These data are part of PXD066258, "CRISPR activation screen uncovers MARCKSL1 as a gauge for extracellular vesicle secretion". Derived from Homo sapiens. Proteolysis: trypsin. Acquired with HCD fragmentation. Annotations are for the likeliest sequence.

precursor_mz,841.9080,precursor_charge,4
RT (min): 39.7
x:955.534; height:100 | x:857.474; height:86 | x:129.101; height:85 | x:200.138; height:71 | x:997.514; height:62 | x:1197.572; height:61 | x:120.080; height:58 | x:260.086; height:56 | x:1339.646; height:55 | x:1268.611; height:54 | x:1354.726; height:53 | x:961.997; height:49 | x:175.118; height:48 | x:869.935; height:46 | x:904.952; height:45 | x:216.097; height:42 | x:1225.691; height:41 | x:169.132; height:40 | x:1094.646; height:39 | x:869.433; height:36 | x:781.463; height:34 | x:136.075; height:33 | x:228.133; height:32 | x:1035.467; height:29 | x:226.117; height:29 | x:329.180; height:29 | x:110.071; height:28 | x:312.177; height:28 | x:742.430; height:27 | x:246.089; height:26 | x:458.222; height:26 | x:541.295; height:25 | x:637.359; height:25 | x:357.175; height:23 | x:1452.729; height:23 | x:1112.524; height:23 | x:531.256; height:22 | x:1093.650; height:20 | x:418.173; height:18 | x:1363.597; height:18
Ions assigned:
mz,ion
175.12,y1+ +R
312.18,y2+ +H
1112.52,y10+
260.09,b3+ +SGD
110.07,imm H
Rank 1: SGDIVMIQSEHTGAIDVLSADLESADLLGDHR
Match probability: 60%
Runners-up: another sequence or form (confidence 40%)